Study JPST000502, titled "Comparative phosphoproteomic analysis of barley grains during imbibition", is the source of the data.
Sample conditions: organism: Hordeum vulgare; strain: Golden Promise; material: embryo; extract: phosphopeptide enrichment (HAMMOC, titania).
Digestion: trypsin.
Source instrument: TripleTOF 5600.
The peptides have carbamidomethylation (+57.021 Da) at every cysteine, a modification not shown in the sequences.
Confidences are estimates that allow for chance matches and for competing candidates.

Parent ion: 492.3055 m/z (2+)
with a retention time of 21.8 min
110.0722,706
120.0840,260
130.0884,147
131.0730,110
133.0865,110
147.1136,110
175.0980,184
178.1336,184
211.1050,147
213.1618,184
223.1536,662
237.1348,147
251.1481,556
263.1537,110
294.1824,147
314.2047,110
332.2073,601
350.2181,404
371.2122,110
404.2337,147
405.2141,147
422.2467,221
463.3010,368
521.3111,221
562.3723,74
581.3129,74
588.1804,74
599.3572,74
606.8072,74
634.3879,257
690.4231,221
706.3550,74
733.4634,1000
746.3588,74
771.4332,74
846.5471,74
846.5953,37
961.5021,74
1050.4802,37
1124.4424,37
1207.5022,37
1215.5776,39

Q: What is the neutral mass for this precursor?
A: Neutral mass: 982.596 Da; formula: (m/z − 1.00728) × 2.

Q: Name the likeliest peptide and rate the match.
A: HLVIVQFK
Assignment confidence: confident, 99%
Next best: -

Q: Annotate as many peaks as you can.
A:
147.1136,y1
294.1824,y2
422.2467,y3
521.3111,y4
634.3879,y5
733.4634,y6
846.5471,y7
251.1481,b2
350.2181,b3
463.3010,b4
562.3723,b5
690.4231,b6
130.0884,y1-NH3
405.2141,y3-NH3
332.2073,b3-H2O
223.1536,a2
213.1618,int(LV)
110.0722,imm(H)